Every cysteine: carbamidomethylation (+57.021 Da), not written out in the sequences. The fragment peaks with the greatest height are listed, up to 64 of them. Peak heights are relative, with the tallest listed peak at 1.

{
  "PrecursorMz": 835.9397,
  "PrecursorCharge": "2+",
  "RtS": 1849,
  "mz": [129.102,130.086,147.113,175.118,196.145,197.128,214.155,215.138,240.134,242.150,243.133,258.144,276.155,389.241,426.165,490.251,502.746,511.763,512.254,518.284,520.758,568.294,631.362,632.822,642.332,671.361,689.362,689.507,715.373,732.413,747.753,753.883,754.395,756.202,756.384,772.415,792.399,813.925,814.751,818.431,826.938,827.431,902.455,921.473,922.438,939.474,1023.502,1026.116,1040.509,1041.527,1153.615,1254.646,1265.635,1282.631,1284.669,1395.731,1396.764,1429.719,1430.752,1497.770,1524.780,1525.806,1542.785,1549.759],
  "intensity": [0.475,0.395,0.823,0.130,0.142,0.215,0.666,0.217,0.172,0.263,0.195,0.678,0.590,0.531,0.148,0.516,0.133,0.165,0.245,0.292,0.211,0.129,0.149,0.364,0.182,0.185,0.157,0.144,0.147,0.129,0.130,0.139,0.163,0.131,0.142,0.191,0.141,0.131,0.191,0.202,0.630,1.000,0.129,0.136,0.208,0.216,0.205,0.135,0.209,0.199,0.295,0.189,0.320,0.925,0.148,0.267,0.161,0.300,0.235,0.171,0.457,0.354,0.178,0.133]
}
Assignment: QIYSRYQTLELEK
ID confidence: 0.99
Modified residues: none; Calculated monoisotopic mass: 1669.8675 Da; Precursor error: -1.6 ppm; Intensity explained: 73%; Backbone bonds with an ion: 7 of 12; Neutral mass: 1669.865 Da; Order not fixed by the main ion series: Q1-I2, Y3-Q7
Ions assigned:
147.113 y1
276.155 y2
389.241 y3
518.284 y4
631.362 y5
732.413 y6
1429.719 y11
715.373 y11^2
242.150 b2
939.474 b7
1040.509 b8
520.758 b8^2
1153.615 b9
1282.631 b10
1395.731 b11
1524.780 b12
129.102 y1-H2O
130.086 y1-NH3
258.144 y2-H2O
1525.806 y12-NH3
921.473 b7-H2O
922.438 b7-NH3
1023.502 b8-NH3
511.763 b8-H2O^2
512.254 b8-NH3^2
568.294 b9-H2O^2
1265.635 b10-NH3
632.822 b10-H2O^2
689.362 b11-H2O^2
753.883 b12-H2O^2
214.155 a2
1254.646 a10
826.938 precursor-H2O^2
827.431 precursor-NH3^2
197.128 int TL-H2O
215.138 int TL
243.133 int LE

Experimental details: The fragmentation method was HCD. No biological sample was used; the peptides were synthesised.